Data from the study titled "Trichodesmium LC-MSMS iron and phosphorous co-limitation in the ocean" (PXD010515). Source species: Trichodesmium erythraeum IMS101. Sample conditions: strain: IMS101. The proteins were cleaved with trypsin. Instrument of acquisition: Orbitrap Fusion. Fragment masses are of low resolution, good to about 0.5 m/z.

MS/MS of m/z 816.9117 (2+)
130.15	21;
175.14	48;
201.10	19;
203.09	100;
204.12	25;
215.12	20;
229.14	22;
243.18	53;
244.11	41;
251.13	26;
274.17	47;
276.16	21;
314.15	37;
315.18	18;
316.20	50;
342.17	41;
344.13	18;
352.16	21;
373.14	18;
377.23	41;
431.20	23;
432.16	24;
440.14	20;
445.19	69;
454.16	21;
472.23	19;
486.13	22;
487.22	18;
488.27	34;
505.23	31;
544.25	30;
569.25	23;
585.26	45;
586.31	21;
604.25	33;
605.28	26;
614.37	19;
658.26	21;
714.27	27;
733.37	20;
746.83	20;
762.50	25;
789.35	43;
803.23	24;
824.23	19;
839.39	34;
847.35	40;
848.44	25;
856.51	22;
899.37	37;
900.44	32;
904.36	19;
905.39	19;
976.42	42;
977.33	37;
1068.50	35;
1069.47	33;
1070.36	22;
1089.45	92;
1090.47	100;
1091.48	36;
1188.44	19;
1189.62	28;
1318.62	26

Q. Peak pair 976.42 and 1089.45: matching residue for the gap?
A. The two peaks differ by 113.03; this matches leucine or isoleucine (L/I), residue mass 113.08.

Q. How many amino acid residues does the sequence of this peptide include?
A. 14 amino acid residues.

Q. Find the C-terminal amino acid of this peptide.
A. K (lysine).

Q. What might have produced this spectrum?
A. MAIEVIENEVQTEK
Certainty: secure, 99%

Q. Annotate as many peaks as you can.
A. 203.09 is b2 | 1089.45 is y9 | 445.19 is b4 | 316.20 is b3 | 175.14 is a2 | 976.42 is y8 | 377.23 is y3 | 847.35 is y7 | 604.25 is y5 | 505.23 is y4 | 544.25 is b5 | 848.44 is y7 iso1 | 276.16 is y2 | 733.37 is y6 | 1188.44 is y10

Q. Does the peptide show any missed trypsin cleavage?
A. No missed cleavages.

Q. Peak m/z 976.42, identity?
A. m/z 976.42 represents y8, namely the last 8 residues (ENEVQTEK), charge 1+.

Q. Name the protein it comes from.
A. Gas vesicle synthesis GvpLGvpF (Tery_2339, Q112L5), residues 199 to 212.